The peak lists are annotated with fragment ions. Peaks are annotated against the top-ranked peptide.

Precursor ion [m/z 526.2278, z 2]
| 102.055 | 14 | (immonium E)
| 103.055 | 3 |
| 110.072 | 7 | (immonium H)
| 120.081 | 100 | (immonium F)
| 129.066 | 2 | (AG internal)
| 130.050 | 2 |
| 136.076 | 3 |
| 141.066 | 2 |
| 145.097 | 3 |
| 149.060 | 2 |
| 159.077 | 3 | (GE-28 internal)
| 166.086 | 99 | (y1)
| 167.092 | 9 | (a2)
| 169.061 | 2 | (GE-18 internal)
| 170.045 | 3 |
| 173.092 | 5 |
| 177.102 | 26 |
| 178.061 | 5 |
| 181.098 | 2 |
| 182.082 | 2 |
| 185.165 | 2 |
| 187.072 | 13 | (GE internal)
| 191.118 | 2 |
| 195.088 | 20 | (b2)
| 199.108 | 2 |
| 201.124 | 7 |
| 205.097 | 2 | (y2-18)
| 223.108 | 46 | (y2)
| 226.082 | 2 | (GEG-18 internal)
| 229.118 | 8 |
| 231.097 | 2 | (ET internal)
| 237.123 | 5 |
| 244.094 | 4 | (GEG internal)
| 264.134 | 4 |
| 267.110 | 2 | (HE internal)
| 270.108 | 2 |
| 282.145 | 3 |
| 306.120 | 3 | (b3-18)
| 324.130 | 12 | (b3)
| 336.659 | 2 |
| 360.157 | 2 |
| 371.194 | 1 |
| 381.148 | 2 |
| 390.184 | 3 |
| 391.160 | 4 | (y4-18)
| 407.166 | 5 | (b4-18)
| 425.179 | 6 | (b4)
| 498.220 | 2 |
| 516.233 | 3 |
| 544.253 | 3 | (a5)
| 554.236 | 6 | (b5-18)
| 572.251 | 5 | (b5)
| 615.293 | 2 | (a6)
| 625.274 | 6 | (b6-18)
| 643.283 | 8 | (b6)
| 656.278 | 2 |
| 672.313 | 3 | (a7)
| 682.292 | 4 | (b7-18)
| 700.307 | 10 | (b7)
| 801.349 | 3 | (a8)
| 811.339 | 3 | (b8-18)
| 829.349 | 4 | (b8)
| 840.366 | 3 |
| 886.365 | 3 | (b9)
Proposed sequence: GHETFAGEGF
Reliability: high, 99%
Calculated monoisotopic mass: 1050.4407 Da; Error: +0.4 ppm; Explained intensity: 79%; Bond coverage: 8 of 9; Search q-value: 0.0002; Termini: one end was not made by the enzyme

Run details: The sample was digested using trypsin. These are HCD spectra acquired on Q Exactive HF.